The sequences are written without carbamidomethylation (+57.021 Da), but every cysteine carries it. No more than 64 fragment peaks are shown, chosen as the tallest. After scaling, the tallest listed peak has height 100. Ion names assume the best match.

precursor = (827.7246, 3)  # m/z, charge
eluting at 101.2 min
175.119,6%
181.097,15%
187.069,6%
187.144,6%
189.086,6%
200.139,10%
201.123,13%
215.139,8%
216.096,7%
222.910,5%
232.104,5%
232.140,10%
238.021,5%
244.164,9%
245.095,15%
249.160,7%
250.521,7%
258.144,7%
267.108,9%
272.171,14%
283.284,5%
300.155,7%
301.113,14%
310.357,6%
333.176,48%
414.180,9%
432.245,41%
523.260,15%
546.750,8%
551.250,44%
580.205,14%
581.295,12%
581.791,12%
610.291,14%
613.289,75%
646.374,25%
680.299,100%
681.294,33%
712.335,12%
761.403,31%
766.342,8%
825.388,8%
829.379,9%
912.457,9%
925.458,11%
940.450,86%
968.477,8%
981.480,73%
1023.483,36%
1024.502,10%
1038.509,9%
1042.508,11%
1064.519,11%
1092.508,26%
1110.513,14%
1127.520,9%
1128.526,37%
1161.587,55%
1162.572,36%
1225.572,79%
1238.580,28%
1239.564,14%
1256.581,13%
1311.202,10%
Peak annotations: 333.176 is y(3) +GEK, 432.245 is y(4) +V, 646.374 is y(6) +TI, 761.403 is y(7) +D, 981.480 is y(9) +GY, 1225.572 is y(11) +PM(+15.99), 613.289 is y(11) 2+, 187.069 is b(2) +DA, 301.113 is b(3) +N, 551.250 is b(5) +IH, 680.299 is b(6) +E, 414.180 is b(7) 2+ +F, 940.450 is b(8) +I, 1128.526 is b(10) +TS, 1256.581 is b(11) +Q, 258.144 is y(2)-H2O, 1064.519 is y(10)-CH4SO, 581.295 is y(11)-CH4SO 2+, 1023.483 is b(9)-H2O, 1110.513 is b(10)-H2O, 1238.580 is b(11)-H2O, 1239.564 is b(11)-NH3, 523.260 is a(5), 912.457 is a(8), 187.144 is int IT-CO, 189.086 is int TS, 215.139 is int IT, 216.096 is int SQ, 245.095 is int PM(+15.99), 267.108 is int HE, 580.205 is int PM(+15.99)GYD, 581.791 is y(11)-CH4SO 2+ isotope
Candidate: DANIHEFITSQPM(+15.99)GYDTIVGEK (very high)
Mods: oxidation on M13
Molecular formula: C108H165N27O38S
Theoretical neutral mass: 2480.1530 Da
Intensity explained: 69%
Backbone bonds with an ion: 13 of 21
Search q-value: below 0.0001
Protein's organism: Mytilus edulis
Observed mass: 2480.152 Da

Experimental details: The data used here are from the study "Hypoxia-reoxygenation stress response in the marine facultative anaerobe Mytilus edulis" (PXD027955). Taxon: Mytilus edulis. Conditions of this sample: material: digestive gland mitochondria; extract: phosphoprotein enrichment; treatment: normoxic control. The proteins were cleaved with trypsin. MS used: Q Exactive.